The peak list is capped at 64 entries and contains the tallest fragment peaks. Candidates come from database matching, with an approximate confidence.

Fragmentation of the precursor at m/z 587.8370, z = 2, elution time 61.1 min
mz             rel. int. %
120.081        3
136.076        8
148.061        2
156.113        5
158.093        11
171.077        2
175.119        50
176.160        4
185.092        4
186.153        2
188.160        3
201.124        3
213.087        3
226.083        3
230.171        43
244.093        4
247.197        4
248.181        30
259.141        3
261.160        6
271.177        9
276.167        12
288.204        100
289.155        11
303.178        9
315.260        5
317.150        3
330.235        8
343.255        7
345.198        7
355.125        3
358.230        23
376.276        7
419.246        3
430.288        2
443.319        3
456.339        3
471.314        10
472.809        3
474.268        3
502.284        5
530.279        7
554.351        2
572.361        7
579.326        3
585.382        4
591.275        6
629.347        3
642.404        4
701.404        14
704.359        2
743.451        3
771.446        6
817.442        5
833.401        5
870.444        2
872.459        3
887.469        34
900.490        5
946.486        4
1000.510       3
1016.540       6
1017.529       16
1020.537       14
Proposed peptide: [+229.1629]-QLTEADLR
Reliability: high, 99%
Mods: a TMT 6/10/11-plex tag on the N-terminus
Calculated monoisotopic mass: 1173.6556 Da
Explained intensity: 56%
Bond coverage: 6 of 7
Species: Mus musculus
Observed mass: 1173.659 Da
Order not fixed by the main ion series: A5-D6
Fragment matches: 158.093 is y(1)-NH3 | 175.119 is y(1) | 230.171 is whole tag | 271.177 is y(2)-NH3 | 288.204 is y(2) | 330.235 is a(1) | 358.230 is b(1) | 443.319 is a(2) | 471.314 is b(2) | 474.268 is y(4) | 554.351 is b(3)-H2O | 572.361 is b(3) | 579.326 is precursor-NH3 2+ | 701.404 is b(4) | 704.359 is y(6) | 817.442 is y(7) | 870.444 is b(6)-NH3 | 887.469 is b(6)
Likely interfering peptide: [+229.1629]-LLEGEETR, 2+, precursor 588.33. Ions: 276.167 is y(2) | 456.339 is b(2) | 585.382 is b(3) | 591.275 is y(5) | 642.404 is b(4) | 771.446 is b(5) | 833.401 is y(7) | 900.490 is b(6)

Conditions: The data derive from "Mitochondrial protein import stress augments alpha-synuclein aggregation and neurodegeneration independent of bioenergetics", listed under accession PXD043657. The material is from Mus musculus. Mouse model of Parkinson disease expressing A53T alpha-synuclein was compared with the same model carrying a mild mitochondrial protein import clogger (Ant1 mutant). Detergent-insoluble fractions of spinal cord were analysed by TMT proteomics to find co-aggregating mitochondrial proteins. The sample: material: spinal cord, Triton X-100 insoluble fraction; extract: 0.5% Triton X-100 insoluble fraction. Enzyme used for proteolysis: trypsin. Instrument of acquisition: Orbitrap Fusion Lumos.